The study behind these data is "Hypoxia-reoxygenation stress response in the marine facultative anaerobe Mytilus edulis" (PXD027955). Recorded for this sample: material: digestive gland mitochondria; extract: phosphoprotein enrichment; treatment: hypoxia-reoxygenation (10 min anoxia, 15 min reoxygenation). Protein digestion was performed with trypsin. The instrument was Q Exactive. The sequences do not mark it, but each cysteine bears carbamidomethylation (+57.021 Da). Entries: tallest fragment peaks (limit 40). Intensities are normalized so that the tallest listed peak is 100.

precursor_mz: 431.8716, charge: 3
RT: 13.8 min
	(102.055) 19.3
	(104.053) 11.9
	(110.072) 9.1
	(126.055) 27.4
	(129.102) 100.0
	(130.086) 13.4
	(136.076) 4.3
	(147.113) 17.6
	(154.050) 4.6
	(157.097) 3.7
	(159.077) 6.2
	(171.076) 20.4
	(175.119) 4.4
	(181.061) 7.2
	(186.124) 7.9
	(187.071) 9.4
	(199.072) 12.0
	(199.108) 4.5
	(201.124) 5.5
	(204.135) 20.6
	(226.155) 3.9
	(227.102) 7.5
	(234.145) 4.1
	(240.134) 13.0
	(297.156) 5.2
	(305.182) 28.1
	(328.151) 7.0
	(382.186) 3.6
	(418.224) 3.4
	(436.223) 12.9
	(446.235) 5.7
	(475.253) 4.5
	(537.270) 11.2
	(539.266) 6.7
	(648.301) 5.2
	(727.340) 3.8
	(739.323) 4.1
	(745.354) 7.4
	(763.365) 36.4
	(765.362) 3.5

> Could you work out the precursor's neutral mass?
1292.593 Da. Working: subtract the proton mass 1.00728 from the m/z, then multiply by 3.

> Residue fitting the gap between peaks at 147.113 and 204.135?
Subtraction gives 57.022, which matches the residue mass of glycine (G) (57.021).

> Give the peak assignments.
102.055 [a1], 104.053 [M immonium], 129.102 [y1-H2O], 130.086 [y1-NH3], 147.113 [y1], 159.077 [internal-TG], 186.124 [y2-H2O], 187.071 [internal-GE], 199.072 [b2-H2O], 199.108 [internal-PE-CO], 204.135 [y2], 226.155 [internal-KP], 227.102 [internal-PE], 305.182 [y3], 328.151 [internal-PET], 382.186 [y7(2+)], 436.223 [y4], 446.235 [y8(2+)], 537.270 [y5], 539.266 [y10(2+)], 648.301 [y6-H2O], 739.323 [b7-H2O], 745.354 [y7-H2O], 763.365 [y7]

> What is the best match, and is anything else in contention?
ESGEKPETMTGK (99%)

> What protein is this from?
HM13 (MEDL_18272, A0A8S3RFK2), residues 64 to 75.

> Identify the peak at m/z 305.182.
The peak at m/z 305.182 is y3: the last 3 residues (TGK), charge 1+.

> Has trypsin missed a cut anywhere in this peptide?
No, none.